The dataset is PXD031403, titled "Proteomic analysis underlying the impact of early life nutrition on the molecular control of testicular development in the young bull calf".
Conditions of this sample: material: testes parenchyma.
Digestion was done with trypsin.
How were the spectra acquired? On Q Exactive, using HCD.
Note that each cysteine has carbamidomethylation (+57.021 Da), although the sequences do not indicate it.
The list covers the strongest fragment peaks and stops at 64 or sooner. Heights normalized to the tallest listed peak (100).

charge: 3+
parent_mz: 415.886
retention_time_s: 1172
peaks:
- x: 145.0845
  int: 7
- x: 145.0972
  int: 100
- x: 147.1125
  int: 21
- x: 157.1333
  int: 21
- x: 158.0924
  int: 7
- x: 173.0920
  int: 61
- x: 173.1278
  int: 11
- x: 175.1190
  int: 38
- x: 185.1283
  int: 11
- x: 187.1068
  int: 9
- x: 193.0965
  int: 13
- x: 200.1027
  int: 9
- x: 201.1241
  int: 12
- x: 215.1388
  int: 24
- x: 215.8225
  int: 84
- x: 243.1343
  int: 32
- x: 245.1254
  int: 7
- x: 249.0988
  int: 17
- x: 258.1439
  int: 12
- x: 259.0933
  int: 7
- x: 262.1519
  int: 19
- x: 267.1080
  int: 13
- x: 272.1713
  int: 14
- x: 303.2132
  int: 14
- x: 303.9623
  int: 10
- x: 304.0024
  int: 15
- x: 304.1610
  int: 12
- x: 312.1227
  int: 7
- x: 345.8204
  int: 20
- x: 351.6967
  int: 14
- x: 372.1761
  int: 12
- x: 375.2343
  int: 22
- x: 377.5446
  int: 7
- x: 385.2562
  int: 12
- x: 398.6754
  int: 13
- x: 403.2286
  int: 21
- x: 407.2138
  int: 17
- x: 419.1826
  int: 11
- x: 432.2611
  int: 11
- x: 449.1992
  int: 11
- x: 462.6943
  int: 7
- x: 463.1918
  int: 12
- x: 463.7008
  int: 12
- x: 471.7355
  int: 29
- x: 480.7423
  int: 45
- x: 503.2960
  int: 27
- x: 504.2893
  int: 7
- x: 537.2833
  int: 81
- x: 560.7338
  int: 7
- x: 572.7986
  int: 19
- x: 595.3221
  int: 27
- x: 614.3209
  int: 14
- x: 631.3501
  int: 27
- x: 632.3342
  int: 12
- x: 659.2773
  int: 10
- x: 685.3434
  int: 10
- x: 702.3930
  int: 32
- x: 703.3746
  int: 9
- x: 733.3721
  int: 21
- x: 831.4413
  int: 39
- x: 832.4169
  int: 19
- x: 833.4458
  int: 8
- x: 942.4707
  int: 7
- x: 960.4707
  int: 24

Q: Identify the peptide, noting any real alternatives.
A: TAIEEAQAERK
Match probability: 0.99

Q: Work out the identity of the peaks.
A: 145.10 = a2, 147.11 = y1, 157.13 = internal AI-CO, 173.09 = b2, 185.13 = internal AI, 200.10 = internal AQ, 215.14 = internal IE-CO, 243.13 = internal IE, 259.09 = internal EE, 303.21 = y2, 351.70 = y6^2+, 372.18 = internal IEE, 407.21 = y7-H2O^2+, 432.26 = y3, 471.74 = y8-H2O^2+, 480.74 = y8^2+, 503.30 = y4, 537.28 = y9^2+, 572.80 = y10^2+, 614.32 = y5-NH3, 631.35 = y5, 702.39 = y6, 831.44 = y7, 942.47 = y8-H2O, 960.47 = y8

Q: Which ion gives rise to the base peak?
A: The ion a2 gives the peak at m/z 145.0972; it corresponds to the first 2 residues (TA), charge 1+, minus CO.

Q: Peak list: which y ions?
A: y1, y2, y3, y4, y5, y6, y7, y8, y9 and y10.